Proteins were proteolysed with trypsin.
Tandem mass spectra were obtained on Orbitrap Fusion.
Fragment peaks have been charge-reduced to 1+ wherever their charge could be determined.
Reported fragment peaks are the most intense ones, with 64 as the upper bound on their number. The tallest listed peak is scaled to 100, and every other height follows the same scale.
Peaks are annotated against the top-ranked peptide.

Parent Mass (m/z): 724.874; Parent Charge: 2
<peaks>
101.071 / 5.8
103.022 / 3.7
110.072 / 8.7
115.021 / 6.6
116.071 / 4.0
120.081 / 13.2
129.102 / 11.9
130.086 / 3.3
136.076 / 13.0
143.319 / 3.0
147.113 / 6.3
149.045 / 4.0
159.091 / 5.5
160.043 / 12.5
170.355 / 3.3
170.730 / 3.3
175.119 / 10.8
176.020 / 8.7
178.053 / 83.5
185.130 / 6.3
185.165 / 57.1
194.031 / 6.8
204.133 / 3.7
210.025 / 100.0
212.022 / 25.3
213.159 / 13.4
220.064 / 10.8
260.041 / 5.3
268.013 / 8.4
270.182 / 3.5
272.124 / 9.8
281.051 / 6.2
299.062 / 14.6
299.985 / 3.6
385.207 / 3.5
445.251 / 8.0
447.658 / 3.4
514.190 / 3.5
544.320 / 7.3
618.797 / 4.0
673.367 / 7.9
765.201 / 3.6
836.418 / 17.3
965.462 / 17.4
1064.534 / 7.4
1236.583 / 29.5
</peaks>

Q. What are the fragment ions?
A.
101.071 immonium Q
136.076 immonium Y
175.119 y1
185.165 a2
213.159 b2
270.182 b3
272.124 VGD internal
385.207 b4
445.251 y4
544.320 y5
618.797 y11²⁺
673.367 y6
836.418 y7
965.462 y8
1064.534 y9
1236.583 y11

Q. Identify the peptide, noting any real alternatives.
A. {"LVGDVEYEVAAQR": "very strong"}

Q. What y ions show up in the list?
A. y1, y4, y5, y6, y7, y8, y9 and y11.

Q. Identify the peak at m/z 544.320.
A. m/z 544.320 is labelled y5, which refers to the last 5 residues (VAAQR), charge 1+.

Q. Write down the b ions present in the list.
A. b2, b3 and b4.